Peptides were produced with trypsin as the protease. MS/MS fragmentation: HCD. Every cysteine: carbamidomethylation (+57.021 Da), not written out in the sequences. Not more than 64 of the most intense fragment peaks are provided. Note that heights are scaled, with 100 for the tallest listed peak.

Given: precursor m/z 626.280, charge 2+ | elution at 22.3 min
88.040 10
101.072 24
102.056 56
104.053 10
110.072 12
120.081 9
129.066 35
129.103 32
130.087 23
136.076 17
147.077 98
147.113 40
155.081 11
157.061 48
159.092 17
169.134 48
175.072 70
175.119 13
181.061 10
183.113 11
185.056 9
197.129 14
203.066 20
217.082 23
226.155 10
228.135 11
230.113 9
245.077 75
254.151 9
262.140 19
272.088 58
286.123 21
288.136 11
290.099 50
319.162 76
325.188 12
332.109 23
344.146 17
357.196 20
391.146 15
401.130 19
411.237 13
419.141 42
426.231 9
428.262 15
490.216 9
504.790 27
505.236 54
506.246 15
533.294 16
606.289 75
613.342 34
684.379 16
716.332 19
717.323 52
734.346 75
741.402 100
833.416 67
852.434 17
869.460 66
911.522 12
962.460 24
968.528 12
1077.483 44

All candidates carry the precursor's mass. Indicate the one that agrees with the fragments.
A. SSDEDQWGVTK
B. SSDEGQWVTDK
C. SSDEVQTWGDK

Selected: C, SSDEVQTWGDK.

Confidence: 0.99
Annotated peaks: 147.077 a2; 319.162 y3; 734.346 y6; 606.289 y5; 245.077 DE internal; 175.072 b2; 833.416 y7; 272.088 b3-H2O; 102.056 imm E; 505.236 y4; 717.323 y6-NH3; 290.099 b3; 157.061 b2-H2O; 1077.483 y9; 419.141 b4; 147.113 y1; 129.103 y1-H2O; 962.460 y8; 101.072 imm Q; 130.087 y1-NH3; 332.109 SDE internal; 217.082 DE-CO internal; 203.066 SD internal; 716.332 y6-H2O; 401.130 b4-H2O; 262.140 y2; 344.146 DEV internal; 159.092 imm W; 391.146 a4; 228.135 VQ internal; 288.136 TW internal; 88.040 imm D; 185.056 SD-H2O internal; 230.113 QT internal